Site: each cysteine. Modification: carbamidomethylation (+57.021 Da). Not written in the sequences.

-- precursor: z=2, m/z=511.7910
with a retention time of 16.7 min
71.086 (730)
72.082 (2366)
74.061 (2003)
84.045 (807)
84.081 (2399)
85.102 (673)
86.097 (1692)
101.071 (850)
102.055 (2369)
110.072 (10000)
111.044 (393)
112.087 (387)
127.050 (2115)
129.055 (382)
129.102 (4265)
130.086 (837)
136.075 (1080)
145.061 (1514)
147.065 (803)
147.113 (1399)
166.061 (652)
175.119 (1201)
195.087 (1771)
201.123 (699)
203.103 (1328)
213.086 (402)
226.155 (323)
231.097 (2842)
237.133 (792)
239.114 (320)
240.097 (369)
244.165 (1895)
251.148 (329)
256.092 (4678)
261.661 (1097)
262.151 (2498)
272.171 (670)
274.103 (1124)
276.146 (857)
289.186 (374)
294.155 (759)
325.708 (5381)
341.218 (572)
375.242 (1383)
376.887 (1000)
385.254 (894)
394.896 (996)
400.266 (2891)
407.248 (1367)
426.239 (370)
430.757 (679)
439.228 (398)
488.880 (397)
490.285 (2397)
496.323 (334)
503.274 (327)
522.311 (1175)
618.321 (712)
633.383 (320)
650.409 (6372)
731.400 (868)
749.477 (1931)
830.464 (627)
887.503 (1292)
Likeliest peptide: (carb)-TEVHIRPK, 99%
Modifications: carbamylation on the N-terminus | Elemental formula: C44H75N15O13 | Theoretical neutral mass: 1021.5669 Da | Error: +0.6 ppm | Bonds covered: 6 of 7 | Protein: Cytosol aminopeptidase (LAP3, P28838) | Measured neutral mass: 1021.567 Da | Order not fixed by the main ion series: H4-I5
Peak assignments: 147.113 y1, 244.165 y2, 400.266 y3, 650.409 y5, 325.708 y5²⁺, 749.477 y6, 375.242 y6²⁺, 145.061 b1, 274.103 b2, 129.102 y1-H2O, 130.086 y1-NH3, 226.155 y2-H2O, 496.323 y4-NH3, 633.383 y5-NH3, 430.757 y7-H2O²⁺, 256.092 b2-H2O, 503.274 prec-NH3²⁺, 237.133 internal-VH, 251.148 internal-HI, 407.248 internal-HIR, 72.082 imm(V), 74.061 imm(T), 84.045 imm(E-H2O), 84.081 imm(K-NH3), 86.097 imm(L/I), 102.055 imm(E), 110.072 imm(H), 112.087 imm(R-NH3)

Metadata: The sample was prepared from Homo sapiens. Conditions of this sample: material: lung tissue; clinical group: adjacent non-tumor lung; method: label-free LC-MS/MS, Q Exactive, basic reversed-phase fractionation; fraction: bRPLC fraction 02. Protein cleavage by trypsin. Fragmentation was done with HCD.